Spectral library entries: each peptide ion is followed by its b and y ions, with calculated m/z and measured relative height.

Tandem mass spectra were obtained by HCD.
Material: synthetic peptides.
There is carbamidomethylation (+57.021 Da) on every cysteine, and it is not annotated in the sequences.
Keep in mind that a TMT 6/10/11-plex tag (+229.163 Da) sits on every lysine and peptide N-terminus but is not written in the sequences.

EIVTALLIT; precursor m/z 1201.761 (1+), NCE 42
	[359.213:100] <b1>
	[472.297:70] <b2>
	[571.365:53] <b3>
	[672.413:57] <b4>
	[743.450:39] <b5>
	[856.534:12] <b6>

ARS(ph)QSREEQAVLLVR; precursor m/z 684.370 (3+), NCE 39
	[175.119:100] <y1>
	[274.187:6] <y2>
	[301.207:10] <b1>
	[387.271:8] <y3>
	[457.308:8] <b2>
	[500.355:9] <y4>
	[599.424:5] <y5>
	[606.857:4] <y10++>
	[650.373:6] <y11++>
	[670.461:10] <y6>
	[714.402:12] <y12++>
	[798.520:11] <y7>
	[927.562:8] <y8>
	[1056.605:7] <y9>

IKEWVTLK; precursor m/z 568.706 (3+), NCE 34
	[295.707:1] <y3++>
	[343.254:18] <b1>
	[350.760:17] <b2++>
	[376.276:51] <y1>
	[415.281:100] <b3++>
	[489.360:34] <y2>
	[508.321:80] <b4++>
	[557.855:64] <b5++>
	[590.407:92] <y3>
	[608.379:46] <b6++>
	[664.921:17] <b7++>
	[681.431:39] <y7++>
	[689.476:47] <y4>
	[700.512:3] <b2>
	[829.555:11] <b3>
	[875.555:34] <y5>
	[1004.598:15] <y6>
	[1015.634:13] <b4>
	[1114.703:11] <b5>
	[1215.750:7] <b6>
	[1328.834:3] <b7>

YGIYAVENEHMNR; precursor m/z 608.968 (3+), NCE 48
	[175.119:28] <y1>
	[279.134:5] <y4++>
	[289.162:11] <y2>
	[393.234:26] <b1>
	[420.202:25] <y3>
	[450.255:95] <b2>
	[557.261:19] <y4>
	[563.339:100] <b3>
	[686.304:4] <y5>
	[726.402:55] <b4>
	[797.440:21] <b5>
	[800.347:7] <y6>
	[896.508:3] <b6>
	[929.389:6] <y7>
	[1028.458:2] <y8>

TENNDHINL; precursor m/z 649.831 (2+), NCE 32
	[246.145:4] <y2>
	[359.229:2] <y3>
	[460.260:2] <b2>
	[470.720:100] <b6++>
	[496.288:3] <y4>
	[527.262:25] <b7++>
	[574.303:2] <b3>
	[584.283:30] <b8++>
	[688.346:3] <b4>
	[803.373:39] <b5>
	[940.432:12] <b6>
	[1053.516:1] <b7>

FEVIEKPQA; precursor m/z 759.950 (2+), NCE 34
	[218.114:2] <y2>
	[315.166:26] <y3>
	[377.239:29] <b1>
	[506.281:51] <b2>
	[602.871:100] <b6++>
	[605.350:38] <b3>
	[651.397:8] <b7++>
	[672.424:30] <y4>
	[715.426:32] <b8++>
	[718.434:28] <b4>
	[801.467:19] <y5>
	[847.476:28] <b5>
	[914.551:17] <y6>
	[1013.619:12] <y7>
	[1142.662:11] <y8>
	[1204.734:7] <b6>

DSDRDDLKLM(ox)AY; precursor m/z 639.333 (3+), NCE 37
	[182.081:17] <y1>
	[253.118:10] <y2>
	[345.197:20] <b1>
	[352.182:10] <b4++>
	[400.154:3] <y3>
	[409.696:27] <b5++>
	[432.229:7] <b2>
	[467.209:100] <b6++>
	[523.751:10] <b7++>
	[547.256:43] <b3>
	[685.371:10] <y9++>
	[702.380:7] <b8++>
	[703.357:7] <b4>
	[758.922:10] <b9++>
	[818.384:7] <b5>
	[933.411:13] <b6>
	[1046.495:10] <b7>

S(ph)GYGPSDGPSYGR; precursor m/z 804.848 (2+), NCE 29
	[175.119:6] <y1>
	[232.140:4] <y2>
	[395.204:3] <y3>
	[397.169:15] <b1>
	[454.190:2] <b2>
	[579.289:4] <y5>
	[617.253:9] <b3>
	[636.310:100] <y6>
	[674.275:7] <b4>
	[751.337:3] <y7>
	[935.422:6] <y9>
	[973.387:21] <b7>
	[992.443:9] <y10>
	[1030.408:2] <b8>
	[1155.506:2] <y11>
	[1212.528:9] <y12>

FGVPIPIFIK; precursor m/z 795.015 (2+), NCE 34
	[376.276:21] <y1>
	[377.239:11] <b1>
	[423.786:4] <y5++>
	[434.260:29] <b2>
	[489.360:12] <y2>
	[533.328:100] <b3>
	[630.381:4] <b4>
	[636.428:20] <y3>
	[743.465:34] <b5>
	[846.565:60] <y5>
	[953.602:6] <b7>
	[959.649:5] <y6>
	[1056.702:69] <y7>
	[1100.671:4] <b8>
	[1155.770:3] <y8>
	[1212.792:8] <y9>

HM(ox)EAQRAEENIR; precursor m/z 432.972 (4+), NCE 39
	[175.119:57] <y1>
	[184.118:100] <b1++>
	[257.636:24] <b2++>
	[288.203:13] <y2>
	[322.157:15] <b3++>
	[333.506:2] <b6+++>
	[339.181:2] <y8+++>
	[357.185:2] <b7+++>
	[357.676:4] <b4++>
	[367.229:99] <b1>
	[400.199:1] <b8+++>
	[402.246:17] <y3>
	[421.705:2] <b5++>
	[443.214:1] <b9+++>
	[444.238:7] <y7++>
	[499.756:10] <b6++>
	[508.268:19] <y8++>
	[514.265:4] <b2>
	[531.289:11] <y4>
	[535.274:4] <b7++>
	[543.786:57] <y9++>
	[599.795:14] <b8++>
	[608.307:34] <y10++>
	[643.307:2] <b3>
	[660.331:6] <y5>
	[664.317:2] <b9++>
	[681.825:2] <y11++>
	[714.344:1] <b4>
	[731.368:10] <y6>

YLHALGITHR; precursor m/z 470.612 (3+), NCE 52
	[175.119:27] <y1>
	[312.178:4] <y2>
	[322.192:6] <b3++>
	[393.234:100] <b1>
	[413.226:4] <y3>
	[506.318:55] <b2>
	[583.331:5] <y5>
	[643.377:3] <b3>
	[696.415:2] <y6>

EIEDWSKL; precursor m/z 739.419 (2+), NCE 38
	[359.213:76] <b1>
	[472.297:29] <b2>
	[489.360:15] <y2>
	[576.392:28] <y3>
	[601.339:25] <b3>
	[673.871:16] <b7++>
	[716.366:100] <b4>
	[762.471:64] <y4>
	[877.498:18] <y5>
	[902.446:14] <b5>
	[989.478:16] <b6>
	[1006.541:26] <y6>
	[1119.625:17] <y7>

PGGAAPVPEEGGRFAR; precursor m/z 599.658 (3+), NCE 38
	[175.119:21] <y1>
	[246.156:3] <y2>
	[332.188:26] <y6++>
	[384.244:3] <b2>
	[393.224:5] <y3>
	[396.709:26] <y7++>
	[441.266:6] <b3>
	[509.757:42] <y9++>
	[512.303:30] <b4>
	[549.326:1] <y4>
	[559.291:1] <y10++>
	[583.340:100] <b5>
	[607.817:12] <y11++>
	[643.336:6] <y12++>
	[663.369:6] <y6>
	[678.855:2] <y13++>
	[680.393:6] <b6>
	[702.875:4] <b13++>
	[707.365:4] <y14++>
	[735.876:7] <y15++>
	[776.409:4] <b14++>
	[779.461:21] <b7>
	[792.411:4] <y7>
	[811.928:11] <b15++>
	[921.454:2] <y8>
	[1005.557:3] <b9>
	[1018.506:15] <y9>
	[1134.599:1] <b10>
	[1214.628:4] <y11>